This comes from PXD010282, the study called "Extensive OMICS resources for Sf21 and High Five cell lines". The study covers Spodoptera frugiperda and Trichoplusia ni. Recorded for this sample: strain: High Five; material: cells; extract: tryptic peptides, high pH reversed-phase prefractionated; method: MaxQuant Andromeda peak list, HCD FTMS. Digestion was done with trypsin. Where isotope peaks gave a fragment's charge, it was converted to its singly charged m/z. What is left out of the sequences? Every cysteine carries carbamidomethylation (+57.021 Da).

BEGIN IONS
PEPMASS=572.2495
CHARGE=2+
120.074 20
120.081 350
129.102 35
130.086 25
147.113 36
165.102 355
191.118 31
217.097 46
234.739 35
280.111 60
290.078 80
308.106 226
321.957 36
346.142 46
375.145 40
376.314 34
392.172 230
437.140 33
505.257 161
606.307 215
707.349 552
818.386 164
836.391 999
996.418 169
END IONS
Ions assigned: 392.172: y3+ +GCR | 505.257: y4+ +I | 606.307: y5+ +T | 707.349: y6+ +T | 836.391: y7+ +E | 996.418: y8+ +C | 308.106: b2+ +FC | 375.145: y3-NH3+ | 818.386: y7-H2O+ | 280.111: a2+ | 290.078: internal-CE | 120.081: F immonium
Interpretation: FCETTIGCR
ID confidence: 99%
Modifications: only the fixed ones
Molecular formula: C46H74N14O16S2
Monoisotopic mass: 1142.4849 Da
Mass error: -0.4 ppm
Intensity explained: 82%
Bond coverage: 6 of 8
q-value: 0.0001